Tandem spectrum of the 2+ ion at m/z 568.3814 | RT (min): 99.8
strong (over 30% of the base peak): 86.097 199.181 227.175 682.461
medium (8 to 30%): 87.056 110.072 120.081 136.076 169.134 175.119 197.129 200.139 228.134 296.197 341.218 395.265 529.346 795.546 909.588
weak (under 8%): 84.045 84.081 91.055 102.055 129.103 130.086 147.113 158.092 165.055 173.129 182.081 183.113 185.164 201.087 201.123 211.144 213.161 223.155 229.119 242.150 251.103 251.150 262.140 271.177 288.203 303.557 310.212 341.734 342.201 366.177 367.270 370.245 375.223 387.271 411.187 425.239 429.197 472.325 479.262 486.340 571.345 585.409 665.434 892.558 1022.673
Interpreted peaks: y1 175.119, y2 288.203, y3 387.271, y4 486.340, y5 585.409, y6 682.461, y6^2 341.734, y7 795.546, y8 909.588, y9 1022.673, b2 227.175, b3 341.218, y1-NH3 158.092, y2-NH3 271.177, y3-NH3 370.245, y6-NH3 665.434, y8-NH3 892.558, a2 199.181, PV-CO internal 169.134, VI-CO internal 185.164, PV internal 197.129, LN-CO internal 200.139, LP internal 211.144, VI internal 213.161, LN internal 228.134, PVV internal 296.197, LPV internal 310.212, PVVV internal 395.265, imm. L/I 86.097, imm. N 87.056
Assignment: ILNLPVVVIR (confidence 99%)
Molecular formula: C54H98N14O12 | Monoisotopic mass: 1134.7489 Da | Share of listed intensity explained: 75% | Cleavage: one end was not made by the enzyme | Order not fixed by the main ion series: none

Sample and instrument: Biological source: Staphylococcus aureus. Recorded for this sample: strain: SA191REV (sequence type 239); material: cells; medium: LB. The digest was prepared with trypsin. The instrument in this experiment was Q Exactive HF.